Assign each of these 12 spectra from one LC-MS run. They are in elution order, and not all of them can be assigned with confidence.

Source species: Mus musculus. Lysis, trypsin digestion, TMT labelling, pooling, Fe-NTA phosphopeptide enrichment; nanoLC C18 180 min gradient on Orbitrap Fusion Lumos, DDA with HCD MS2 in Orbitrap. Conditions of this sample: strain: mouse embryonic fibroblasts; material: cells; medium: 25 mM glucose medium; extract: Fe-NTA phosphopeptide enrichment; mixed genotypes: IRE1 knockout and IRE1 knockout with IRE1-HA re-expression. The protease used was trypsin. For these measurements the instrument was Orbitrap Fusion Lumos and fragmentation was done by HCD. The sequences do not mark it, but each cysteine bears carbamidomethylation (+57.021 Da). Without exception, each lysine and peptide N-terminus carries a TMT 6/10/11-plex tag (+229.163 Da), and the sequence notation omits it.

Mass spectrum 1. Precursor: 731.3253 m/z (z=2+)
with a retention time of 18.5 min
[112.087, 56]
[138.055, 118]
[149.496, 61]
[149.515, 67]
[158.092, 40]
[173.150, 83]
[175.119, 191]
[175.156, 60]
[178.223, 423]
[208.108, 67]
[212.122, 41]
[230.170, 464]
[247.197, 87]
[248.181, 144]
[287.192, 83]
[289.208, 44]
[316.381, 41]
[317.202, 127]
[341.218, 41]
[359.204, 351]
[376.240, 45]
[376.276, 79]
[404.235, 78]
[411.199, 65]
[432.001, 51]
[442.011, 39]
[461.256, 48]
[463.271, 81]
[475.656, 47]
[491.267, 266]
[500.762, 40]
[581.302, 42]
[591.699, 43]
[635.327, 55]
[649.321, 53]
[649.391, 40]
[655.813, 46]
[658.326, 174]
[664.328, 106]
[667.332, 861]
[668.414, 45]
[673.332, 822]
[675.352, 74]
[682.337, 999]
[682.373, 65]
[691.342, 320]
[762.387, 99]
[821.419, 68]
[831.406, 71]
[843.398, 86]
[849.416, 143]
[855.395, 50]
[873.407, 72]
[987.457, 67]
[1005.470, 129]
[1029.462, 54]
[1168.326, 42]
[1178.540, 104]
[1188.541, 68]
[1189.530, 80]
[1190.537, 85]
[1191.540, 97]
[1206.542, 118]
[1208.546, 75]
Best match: SSSPSSSSS[+79.9663]PSR (fairly confident)
Labelled peaks: {"112.087": "immonium R-17", "158.092": "y1-17", "175.119": "y1", "230.170": "tag ion", "289.208": "a1", "317.202": "b1", "359.204": "y3", "376.240": "a2", "404.235": "b2", "463.271": "a3", "491.267": "b3", "675.352": "b5", "682.337": "prec-98^2+", "762.387": "b6", "821.419": "a7", "831.406": "b7-18", "849.416": "b7", "873.407": "y9-98", "1005.470": "b9-98"}

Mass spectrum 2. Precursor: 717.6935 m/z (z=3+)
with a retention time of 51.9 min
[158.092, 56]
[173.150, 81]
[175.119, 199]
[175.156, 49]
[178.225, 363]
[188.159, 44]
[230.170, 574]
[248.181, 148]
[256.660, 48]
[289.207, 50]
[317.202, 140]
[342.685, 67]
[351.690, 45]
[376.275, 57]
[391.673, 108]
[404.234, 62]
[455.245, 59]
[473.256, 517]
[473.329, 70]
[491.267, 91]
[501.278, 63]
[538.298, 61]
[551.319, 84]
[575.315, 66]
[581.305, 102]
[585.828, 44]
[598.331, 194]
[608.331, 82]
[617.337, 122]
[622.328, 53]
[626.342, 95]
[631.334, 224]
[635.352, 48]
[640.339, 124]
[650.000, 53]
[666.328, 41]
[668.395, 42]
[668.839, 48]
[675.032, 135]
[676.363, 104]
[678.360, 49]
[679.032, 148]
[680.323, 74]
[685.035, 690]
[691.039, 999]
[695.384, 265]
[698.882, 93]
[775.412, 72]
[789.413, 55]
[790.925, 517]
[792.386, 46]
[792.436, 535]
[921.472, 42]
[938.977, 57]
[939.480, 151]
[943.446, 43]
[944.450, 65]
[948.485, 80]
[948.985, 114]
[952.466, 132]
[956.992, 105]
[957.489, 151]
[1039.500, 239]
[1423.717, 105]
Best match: SSS[+79.9663]PSKSCPPPPQTR (fairly confident); else SSSPS[+79.9663]KSCPPPPQTR (doubtful)
Labelled peaks (first sequence): {"158.092": "y1-17", "175.119": "y1", "230.170": "tag ion", "289.207": "a1", "317.202": "b1", "404.234": "b2", "473.256": "b3-98", "501.278": "y4", "551.319": "b7-98^2+", "581.305": "y5-17", "598.331": "y5", "631.334": "b8-98^2+", "678.360": "y6-17", "680.323": "b8^2+", "685.035": "prec-98^3+", "695.384": "y6", "698.882": "y10^2+", "775.412": "y7-17", "789.413": "internal PSKSC", "790.925": "y12^2+", "792.436": "y7", "952.466": "y8", "1039.500": "y9"}

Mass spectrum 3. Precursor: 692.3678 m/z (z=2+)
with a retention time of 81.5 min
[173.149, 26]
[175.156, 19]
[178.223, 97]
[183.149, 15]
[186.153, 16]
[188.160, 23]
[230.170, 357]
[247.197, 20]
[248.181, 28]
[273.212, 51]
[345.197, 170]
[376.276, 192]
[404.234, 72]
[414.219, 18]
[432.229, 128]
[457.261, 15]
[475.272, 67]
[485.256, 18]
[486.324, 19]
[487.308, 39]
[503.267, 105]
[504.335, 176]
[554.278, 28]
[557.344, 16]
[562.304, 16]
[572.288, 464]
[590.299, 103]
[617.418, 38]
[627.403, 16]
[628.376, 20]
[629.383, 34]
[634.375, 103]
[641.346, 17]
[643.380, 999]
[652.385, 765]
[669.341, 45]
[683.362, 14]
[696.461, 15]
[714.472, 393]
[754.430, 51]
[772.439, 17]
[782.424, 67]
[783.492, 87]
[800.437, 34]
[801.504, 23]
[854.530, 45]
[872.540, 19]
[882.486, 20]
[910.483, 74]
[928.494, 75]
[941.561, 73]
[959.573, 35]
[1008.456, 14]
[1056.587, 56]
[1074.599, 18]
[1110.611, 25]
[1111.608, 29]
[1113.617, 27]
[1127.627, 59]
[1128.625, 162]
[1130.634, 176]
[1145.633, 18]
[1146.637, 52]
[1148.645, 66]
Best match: DSAS[+79.9663]PIQK (confident)
Labelled peaks: {"230.170": "tag ion", "345.197": "b1", "376.276": "y1", "404.234": "a2", "414.219": "b2-18", "432.229": "b2", "475.272": "a3", "485.256": "b3-18", "486.324": "y2-18", "487.308": "y2-17", "503.267": "b3", "504.335": "y2", "572.288": "b4-98", "617.418": "y3", "643.380": "prec-98^2+", "669.341": "b5-98", "683.362": "prec-18^2+", "696.461": "y4-18", "714.472": "y4", "782.424": "b6-98", "783.492": "y5-98", "854.530": "y6-98", "910.483": "b7-98", "941.561": "y7-98", "1008.456": "b7"}

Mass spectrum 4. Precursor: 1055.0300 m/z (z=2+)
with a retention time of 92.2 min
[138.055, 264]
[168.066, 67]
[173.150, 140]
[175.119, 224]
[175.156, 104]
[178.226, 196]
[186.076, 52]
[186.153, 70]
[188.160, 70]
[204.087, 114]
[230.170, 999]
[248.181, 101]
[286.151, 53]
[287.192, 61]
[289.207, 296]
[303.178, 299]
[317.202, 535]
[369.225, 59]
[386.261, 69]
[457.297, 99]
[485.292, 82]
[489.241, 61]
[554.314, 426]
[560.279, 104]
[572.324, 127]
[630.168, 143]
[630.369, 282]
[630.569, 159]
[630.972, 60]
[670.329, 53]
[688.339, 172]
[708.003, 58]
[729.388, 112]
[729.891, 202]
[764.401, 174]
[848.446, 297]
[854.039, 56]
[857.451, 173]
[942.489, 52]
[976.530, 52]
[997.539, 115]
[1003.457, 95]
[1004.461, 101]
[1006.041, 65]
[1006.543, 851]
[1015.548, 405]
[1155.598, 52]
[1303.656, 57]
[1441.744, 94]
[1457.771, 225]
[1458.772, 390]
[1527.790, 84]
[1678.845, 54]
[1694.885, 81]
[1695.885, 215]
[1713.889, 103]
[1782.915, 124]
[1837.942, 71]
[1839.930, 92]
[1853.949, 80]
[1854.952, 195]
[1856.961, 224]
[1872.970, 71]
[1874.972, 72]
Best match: SPAS[+79.9663]PKWEQAGEQR (confident)
Labelled peaks: {"175.119": "y1", "230.170": "tag ion", "286.151": "y2-17", "289.207": "a1", "303.178": "y2", "317.202": "b1", "386.261": "a2", "457.297": "a3", "485.292": "b3", "489.241": "y4", "554.314": "b4-98", "560.279": "y5", "670.329": "y6-18", "688.339": "y6", "729.388": "y10^2+", "1003.457": "y8", "1004.461": "y8 isotope", "1006.041": "prec-98^2+", "1457.771": "y10", "1458.772": "y10 isotope", "1694.885": "y13-98"}

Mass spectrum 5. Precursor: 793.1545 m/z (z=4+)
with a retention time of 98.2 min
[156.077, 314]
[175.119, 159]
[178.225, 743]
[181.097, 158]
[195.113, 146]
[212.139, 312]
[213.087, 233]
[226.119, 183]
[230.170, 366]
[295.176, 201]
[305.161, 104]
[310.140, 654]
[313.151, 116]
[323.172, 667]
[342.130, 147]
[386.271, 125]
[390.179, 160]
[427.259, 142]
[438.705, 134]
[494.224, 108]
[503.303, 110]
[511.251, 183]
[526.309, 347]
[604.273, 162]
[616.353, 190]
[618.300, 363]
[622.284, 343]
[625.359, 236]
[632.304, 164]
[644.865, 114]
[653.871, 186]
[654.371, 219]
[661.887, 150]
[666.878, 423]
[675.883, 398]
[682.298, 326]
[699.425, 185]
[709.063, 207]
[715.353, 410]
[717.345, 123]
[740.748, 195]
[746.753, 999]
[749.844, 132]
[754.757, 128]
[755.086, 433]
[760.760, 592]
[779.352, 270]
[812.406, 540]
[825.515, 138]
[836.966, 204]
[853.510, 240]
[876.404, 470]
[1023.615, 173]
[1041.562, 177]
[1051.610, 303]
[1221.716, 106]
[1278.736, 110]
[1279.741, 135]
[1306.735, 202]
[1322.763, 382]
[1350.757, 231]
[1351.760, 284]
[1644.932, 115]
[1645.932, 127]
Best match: RPTTPAPTPTTPPQPPDPSQPPPGPM[+15.9949]QH (fairly confident)
Labelled peaks: {"156.077": "y1", "230.170": "tag ion", "310.140": "internal PPD", "313.151": "internal PSQ", "323.172": "internal PPQ", "386.271": "b1", "390.179": "y7^2+", "427.259": "b6^2+", "438.705": "y8^2+", "494.224": "y9-17^2+", "526.309": "b8^2+", "616.353": "b10-18^2+", "618.300": "y6-64", "622.284": "internal PPDPSQ", "625.359": "b10^2+", "632.304": "internal PPQPPD", "666.878": "b11-18^2+", "675.883": "b11^2+", "682.298": "y6", "715.353": "y7-64", "779.352": "y7", "812.406": "y8-64", "825.515": "a6", "836.966": "b14^2+", "853.510": "b6", "876.404": "y8", "1023.615": "a8", "1051.610": "b8", "1322.763": "a11", "1350.757": "b11", "1351.760": "b11 isotope"}

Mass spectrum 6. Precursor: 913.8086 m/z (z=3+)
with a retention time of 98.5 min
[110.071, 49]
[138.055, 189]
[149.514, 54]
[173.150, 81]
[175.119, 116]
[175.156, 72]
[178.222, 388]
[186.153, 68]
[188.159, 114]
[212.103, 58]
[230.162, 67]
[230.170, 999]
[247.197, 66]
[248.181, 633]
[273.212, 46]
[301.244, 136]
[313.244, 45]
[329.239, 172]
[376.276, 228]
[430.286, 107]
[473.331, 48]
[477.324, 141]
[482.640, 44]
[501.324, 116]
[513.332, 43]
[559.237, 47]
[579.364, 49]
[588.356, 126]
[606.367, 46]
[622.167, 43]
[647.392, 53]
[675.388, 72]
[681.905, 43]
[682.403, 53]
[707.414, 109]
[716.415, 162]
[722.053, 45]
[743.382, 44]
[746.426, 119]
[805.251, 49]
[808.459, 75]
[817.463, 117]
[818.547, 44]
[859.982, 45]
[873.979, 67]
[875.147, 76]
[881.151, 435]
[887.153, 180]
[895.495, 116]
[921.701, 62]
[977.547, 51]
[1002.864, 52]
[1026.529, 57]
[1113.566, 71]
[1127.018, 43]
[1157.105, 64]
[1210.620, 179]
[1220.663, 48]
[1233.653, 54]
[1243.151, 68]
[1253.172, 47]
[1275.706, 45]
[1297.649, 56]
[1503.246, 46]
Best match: VTASSAATSKS[+79.9663]PSMSTTETK (tentative); else VTASSAATS[+79.9663]KSPSMSTTETK (doubtful); else VTASSAAT[+79.9663]SKSPSMSTTETK (doubtful)
Labelled peaks (first sequence): {"230.162": "y2-18^2+", "230.170": "tag ion", "301.244": "a1", "329.239": "b1", "376.276": "y1", "430.286": "b2", "473.331": "a3", "477.324": "y2", "501.324": "b3", "588.356": "b4", "606.367": "y3", "647.392": "a5", "675.388": "b5", "681.905": "b10^2+", "682.403": "b10^2+ isotope", "707.414": "y4", "716.415": "b11-98^2+", "746.426": "b6", "808.459": "y5", "817.463": "b7", "873.979": "b14-98^2+", "881.151": "prec-98^3+", "895.495": "y6", "1026.529": "y7", "1113.566": "y8", "1157.105": "y19-98^2+", "1210.620": "y9"}

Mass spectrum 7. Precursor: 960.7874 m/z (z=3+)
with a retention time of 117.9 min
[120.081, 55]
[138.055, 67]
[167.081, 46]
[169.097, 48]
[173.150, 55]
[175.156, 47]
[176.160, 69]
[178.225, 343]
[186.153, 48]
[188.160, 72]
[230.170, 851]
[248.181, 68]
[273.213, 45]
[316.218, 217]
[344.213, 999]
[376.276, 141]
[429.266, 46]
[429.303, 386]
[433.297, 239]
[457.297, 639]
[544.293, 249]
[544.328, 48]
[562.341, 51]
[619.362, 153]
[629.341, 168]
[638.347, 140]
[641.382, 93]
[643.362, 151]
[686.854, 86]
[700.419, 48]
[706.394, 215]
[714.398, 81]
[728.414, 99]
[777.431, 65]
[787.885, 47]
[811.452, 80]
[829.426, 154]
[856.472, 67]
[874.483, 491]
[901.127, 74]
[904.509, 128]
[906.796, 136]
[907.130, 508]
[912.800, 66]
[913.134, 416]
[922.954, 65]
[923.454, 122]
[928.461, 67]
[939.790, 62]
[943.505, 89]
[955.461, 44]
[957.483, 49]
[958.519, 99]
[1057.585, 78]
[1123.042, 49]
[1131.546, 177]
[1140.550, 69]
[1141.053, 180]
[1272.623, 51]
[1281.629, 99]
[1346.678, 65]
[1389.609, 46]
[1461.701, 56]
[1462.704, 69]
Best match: NLPSSM[+15.9949]FVSSDDASRS[+79.9663]PASGEGK (fairly confident); else NLPSSM[+15.9949]FVSSDDAS[+79.9663]RSPASGEGK (doubtful)
Labelled peaks (first sequence): {"120.081": "immonium F", "169.097": "internal PA", "230.170": "tag ion", "316.218": "a1", "344.213": "b1", "376.276": "y1", "429.303": "a2", "433.297": "y2", "457.297": "b2", "544.328": "y3-18", "562.341": "y3", "619.362": "y4", "629.341": "y11-98^2+", "641.382": "b4", "686.854": "y12-98^2+", "700.419": "a5", "706.394": "y5", "728.414": "b5", "777.431": "y6", "787.885": "y14-98^2+", "811.452": "b6-64", "856.472": "y7-18", "874.483": "y7", "943.505": "y8-98", "958.519": "b7-64", "1057.585": "b8-64", "1346.678": "b11-64", "1461.701": "b12-64", "1462.704": "b12-64 isotope"}

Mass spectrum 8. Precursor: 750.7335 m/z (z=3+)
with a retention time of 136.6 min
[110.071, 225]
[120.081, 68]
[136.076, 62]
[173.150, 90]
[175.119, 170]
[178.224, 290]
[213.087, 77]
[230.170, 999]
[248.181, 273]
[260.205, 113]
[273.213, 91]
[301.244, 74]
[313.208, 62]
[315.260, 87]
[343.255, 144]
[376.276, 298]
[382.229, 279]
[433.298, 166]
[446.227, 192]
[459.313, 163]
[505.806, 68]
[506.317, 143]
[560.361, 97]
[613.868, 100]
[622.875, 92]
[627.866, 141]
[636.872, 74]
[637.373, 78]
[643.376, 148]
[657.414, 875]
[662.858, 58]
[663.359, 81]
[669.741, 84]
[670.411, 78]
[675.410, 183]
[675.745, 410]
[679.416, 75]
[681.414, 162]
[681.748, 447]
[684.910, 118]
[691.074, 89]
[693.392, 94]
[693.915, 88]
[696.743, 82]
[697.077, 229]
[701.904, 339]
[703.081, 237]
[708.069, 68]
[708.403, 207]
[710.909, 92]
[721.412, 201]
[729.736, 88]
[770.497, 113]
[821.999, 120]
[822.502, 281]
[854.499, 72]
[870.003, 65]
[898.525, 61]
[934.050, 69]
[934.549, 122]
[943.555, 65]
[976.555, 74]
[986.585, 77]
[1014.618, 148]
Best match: M[+15.9949]S[+79.9663]PSKSPFLPTM[+15.9949]K (leaning); else M[+15.9949]SPSKS[+79.9663]PFLPTM[+15.9949]K (doubtful); else M[+15.9949]SPS[+79.9663]KSPFLPTM[+15.9949]K (doubtful)
Labelled peaks (first sequence): {"120.081": "immonium F", "230.170": "tag ion", "376.276": "y1", "446.227": "b2-98", "459.313": "y2-64", "560.361": "y3-64", "657.414": "y4-64", "721.412": "y4", "770.497": "y5-64", "1014.618": "y7-64"}

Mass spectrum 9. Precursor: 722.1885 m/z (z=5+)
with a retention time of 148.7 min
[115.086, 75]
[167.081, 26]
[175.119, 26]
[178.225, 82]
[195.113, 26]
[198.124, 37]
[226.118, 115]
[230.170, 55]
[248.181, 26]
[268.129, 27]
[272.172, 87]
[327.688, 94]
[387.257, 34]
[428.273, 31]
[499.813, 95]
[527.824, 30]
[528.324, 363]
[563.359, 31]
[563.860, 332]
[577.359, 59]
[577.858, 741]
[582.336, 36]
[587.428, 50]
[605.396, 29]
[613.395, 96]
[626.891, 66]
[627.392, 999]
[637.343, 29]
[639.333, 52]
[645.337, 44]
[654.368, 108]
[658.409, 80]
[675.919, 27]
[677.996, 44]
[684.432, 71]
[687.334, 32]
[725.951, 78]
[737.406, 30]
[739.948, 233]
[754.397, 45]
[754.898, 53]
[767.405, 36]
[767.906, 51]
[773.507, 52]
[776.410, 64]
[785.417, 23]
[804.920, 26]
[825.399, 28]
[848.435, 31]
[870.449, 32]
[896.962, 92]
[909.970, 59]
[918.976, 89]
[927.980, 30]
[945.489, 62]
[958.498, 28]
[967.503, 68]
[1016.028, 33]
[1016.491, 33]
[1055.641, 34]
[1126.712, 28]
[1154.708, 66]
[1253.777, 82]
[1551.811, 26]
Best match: KWPQGVVPQPPPSTPATTEITTT[+79.9663]PERPR (fairly confident)
Labelled peaks: {"175.119": "y1", "195.113": "internal PP", "198.124": "internal PQ-28", "226.118": "internal PQ", "230.170": "tag ion", "272.172": "y2", "327.688": "y5^2+", "387.257": "b2^2+", "428.273": "y3", "499.813": "b4^2+", "528.324": "b5^2+", "577.858": "b6^2+", "587.428": "b1", "627.392": "b7^2+", "637.343": "y5-17", "654.368": "y5", "675.919": "b8^2+", "677.996": "y18^3+", "737.406": "y6-98", "739.948": "b9^2+", "773.507": "b2", "776.410": "y14-98^2+", "825.399": "y14^2+", "918.976": "y17-98^2+", "967.503": "y18-98^2+", "1016.028": "y19-98^2+", "1016.491": "y18^2+", "1055.641": "b5", "1126.712": "a6", "1154.708": "b6", "1253.777": "b7", "1551.811": "y14-98"}

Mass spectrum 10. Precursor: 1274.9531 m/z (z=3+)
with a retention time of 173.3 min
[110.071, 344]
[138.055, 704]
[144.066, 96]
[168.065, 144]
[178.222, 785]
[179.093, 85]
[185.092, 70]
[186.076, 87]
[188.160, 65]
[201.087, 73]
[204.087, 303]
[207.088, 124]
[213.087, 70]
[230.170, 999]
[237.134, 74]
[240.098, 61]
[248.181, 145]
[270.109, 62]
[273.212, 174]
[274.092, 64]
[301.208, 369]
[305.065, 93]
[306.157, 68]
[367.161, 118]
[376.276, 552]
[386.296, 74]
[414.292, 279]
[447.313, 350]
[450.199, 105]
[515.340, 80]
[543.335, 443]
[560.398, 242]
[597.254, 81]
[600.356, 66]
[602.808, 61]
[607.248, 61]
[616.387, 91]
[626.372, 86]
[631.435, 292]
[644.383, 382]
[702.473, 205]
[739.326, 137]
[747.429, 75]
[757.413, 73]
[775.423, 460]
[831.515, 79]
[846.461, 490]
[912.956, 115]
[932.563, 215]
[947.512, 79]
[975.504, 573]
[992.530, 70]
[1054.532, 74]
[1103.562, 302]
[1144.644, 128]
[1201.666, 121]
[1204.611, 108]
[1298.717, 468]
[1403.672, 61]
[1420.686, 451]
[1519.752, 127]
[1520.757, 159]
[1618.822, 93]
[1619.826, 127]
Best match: ALETMAEQTTDVVHS[+79.9663]PSTDTTPGPDTEAALAK (fairly confident)
Labelled peaks: {"110.071": "immonium H", "185.092": "internal PS", "201.087": "internal AE", "213.087": "internal PD", "230.170": "tag ion", "237.134": "internal VH", "270.109": "internal GPD", "273.212": "a1", "301.208": "b1", "305.065": "internal HS[+79.9663]", "367.161": "internal PGPD", "376.276": "y1", "386.296": "a2", "414.292": "b2", "447.313": "y2", "515.340": "a3", "543.335": "b3", "560.398": "y3", "597.254": "internal PGPDTE", "616.387": "a4", "626.372": "b4-18", "631.435": "y4", "644.383": "b4", "702.473": "y5", "747.429": "a5", "757.413": "b5-18", "775.423": "b5", "831.515": "y6", "846.461": "b6", "912.956": "b15-98^2+", "932.563": "y7", "947.512": "a7", "975.504": "b7", "1103.562": "b8", "1144.644": "y9", "1201.666": "y10", "1204.611": "b9", "1298.717": "y11", "1420.686": "b11", "1519.752": "b12", "1520.757": "b12 isotope", "1618.822": "b13", "1619.826": "b13 isotope"}

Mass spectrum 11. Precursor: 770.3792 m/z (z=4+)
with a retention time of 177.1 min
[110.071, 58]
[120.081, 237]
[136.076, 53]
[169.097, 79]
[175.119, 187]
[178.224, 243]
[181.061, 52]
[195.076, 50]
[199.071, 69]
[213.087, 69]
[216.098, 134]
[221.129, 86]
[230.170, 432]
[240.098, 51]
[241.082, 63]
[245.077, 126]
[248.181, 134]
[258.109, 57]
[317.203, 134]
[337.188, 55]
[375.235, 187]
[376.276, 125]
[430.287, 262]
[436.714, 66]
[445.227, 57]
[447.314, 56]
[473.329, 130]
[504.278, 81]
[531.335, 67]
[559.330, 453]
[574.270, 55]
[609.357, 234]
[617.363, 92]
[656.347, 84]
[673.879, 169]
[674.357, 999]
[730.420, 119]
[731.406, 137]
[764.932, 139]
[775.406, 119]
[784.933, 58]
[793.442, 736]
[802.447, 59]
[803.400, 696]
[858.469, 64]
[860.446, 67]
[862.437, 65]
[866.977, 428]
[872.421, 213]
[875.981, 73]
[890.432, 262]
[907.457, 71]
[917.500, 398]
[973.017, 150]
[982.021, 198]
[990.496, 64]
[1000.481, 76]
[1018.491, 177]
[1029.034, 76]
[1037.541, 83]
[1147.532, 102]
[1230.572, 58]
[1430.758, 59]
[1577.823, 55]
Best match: SLEDESQETFGS[+79.9663]LEKENLESLR (confident)
Labelled peaks: {"120.081": "immonium F", "175.119": "y1", "216.098": "internal SQ", "230.170": "tag ion", "240.098": "internal QE-18", "245.077": "internal ED", "258.109": "internal QE", "317.203": "b1", "375.235": "y3", "430.287": "b2", "504.278": "y4", "531.335": "a3", "559.330": "b3", "609.357": "y8^2+", "617.363": "y5", "656.347": "b4-18", "673.879": "y9^2+", "674.357": "b4", "730.420": "y10^2+", "731.406": "y6", "764.932": "y11-98^2+", "775.406": "a5", "793.442": "y12-98^2+", "803.400": "b5", "860.446": "y7", "862.437": "a6", "866.977": "y13-98^2+", "872.421": "b6-18", "890.432": "b6", "907.457": "y13-17^2+", "917.500": "y14-98^2+", "982.021": "y15-98^2+", "990.496": "a7", "1000.481": "b7-18", "1018.491": "b7", "1147.532": "b8", "1230.572": "b9-18"}

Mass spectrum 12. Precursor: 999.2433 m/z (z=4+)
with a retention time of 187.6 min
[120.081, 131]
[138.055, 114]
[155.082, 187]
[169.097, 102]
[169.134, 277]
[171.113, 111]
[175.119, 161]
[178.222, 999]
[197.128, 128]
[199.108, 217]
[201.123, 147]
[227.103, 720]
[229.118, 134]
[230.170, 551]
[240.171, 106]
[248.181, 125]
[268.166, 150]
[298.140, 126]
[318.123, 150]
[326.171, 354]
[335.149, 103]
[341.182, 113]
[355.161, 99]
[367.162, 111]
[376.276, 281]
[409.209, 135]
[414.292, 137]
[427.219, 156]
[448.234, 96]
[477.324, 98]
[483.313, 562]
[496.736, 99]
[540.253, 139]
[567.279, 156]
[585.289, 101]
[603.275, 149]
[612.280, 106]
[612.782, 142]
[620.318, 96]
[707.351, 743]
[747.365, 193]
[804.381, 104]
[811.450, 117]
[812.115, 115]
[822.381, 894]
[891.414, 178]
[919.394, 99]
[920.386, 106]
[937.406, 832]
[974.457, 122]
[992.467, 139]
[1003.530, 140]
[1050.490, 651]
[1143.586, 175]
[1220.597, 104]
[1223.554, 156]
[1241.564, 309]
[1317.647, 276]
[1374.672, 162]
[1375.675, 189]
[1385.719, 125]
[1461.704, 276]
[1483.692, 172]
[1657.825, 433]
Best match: LAS[+79.9663]PSGSTSSGLEVVAPEVTSAPVSGPGILDDSATICR (fairly confident)
Labelled peaks: {"155.082": "internal GP", "169.097": "internal AP", "169.134": "internal PV-28", "171.113": "internal GL", "175.119": "y1", "197.128": "internal PV", "199.108": "internal PE-28", "201.123": "internal VT", "227.103": "internal PE", "229.118": "internal EV", "230.170": "tag ion", "268.166": "internal VAP", "298.140": "internal APE", "318.123": "y2-17", "326.171": "internal PEV", "335.149": "y2", "341.182": "internal PVSG", "414.292": "b2", "427.219": "internal PEVT", "448.234": "y3", "483.313": "b3-98", "585.289": "internal PEVTSA", "620.318": "y5", "707.351": "y6", "747.365": "b5-18", "804.381": "b6-18", "811.450": "b7-98", "891.414": "b7-18", "919.394": "y8-18", "920.386": "y8-17", "937.406": "y8", "992.467": "b8-18", "1050.490": "y9", "1143.586": "b11-98", "1220.597": "y11", "1223.554": "b11-18", "1241.564": "b11", "1317.647": "y12", "1374.672": "y13", "1375.675": "y13 isotope", "1385.719": "b13-98", "1461.704": "y14", "1483.692": "b13", "1657.825": "y16"}